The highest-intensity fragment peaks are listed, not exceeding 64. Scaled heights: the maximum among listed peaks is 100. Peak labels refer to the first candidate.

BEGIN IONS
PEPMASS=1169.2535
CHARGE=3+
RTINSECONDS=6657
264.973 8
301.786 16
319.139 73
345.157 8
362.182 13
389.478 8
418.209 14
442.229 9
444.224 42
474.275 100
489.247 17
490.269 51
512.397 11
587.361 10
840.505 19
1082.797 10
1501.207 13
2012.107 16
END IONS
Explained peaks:
474.275 y4+
587.361 y5+
840.505 y8+
319.139 b3+
418.209 b4+
489.247 b5+
Call: GNFVAPTLLTDVNHTMTVM[Oxidation]TEETFGPVIPVMK (35%); alternatively GNFVAPTLLTDVNHTM[Oxidation]TVMTEETFGPVIPVMK (25%); alternatively other (40%)
Too few site-determining ions to place the modification firmly.
Precursor neutral mass: 3504.739 Da

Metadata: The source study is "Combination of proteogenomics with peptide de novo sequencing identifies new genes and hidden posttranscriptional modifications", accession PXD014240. The sample is from Sordaria macrospora. Mycelium ground in liquid nitrogen, buffer extraction, ethanol precipitation, trypsin or GluC digestion; fractionated peptides on Ultimate 3000 nanoLC with Q Exactive HF, or unfractionated on Orbitrap Fusion Lumos for label-free quantification and PRM; PEAKS searches. Sample details: strain: R19027 (wild type); genotype: wild type; genome: PRJNA391581; material: mycelium; time: 7 days; medium: BMM liquid medium; method: trypsin digestion, pH 8. Enzymatic digestion was performed using trypsin.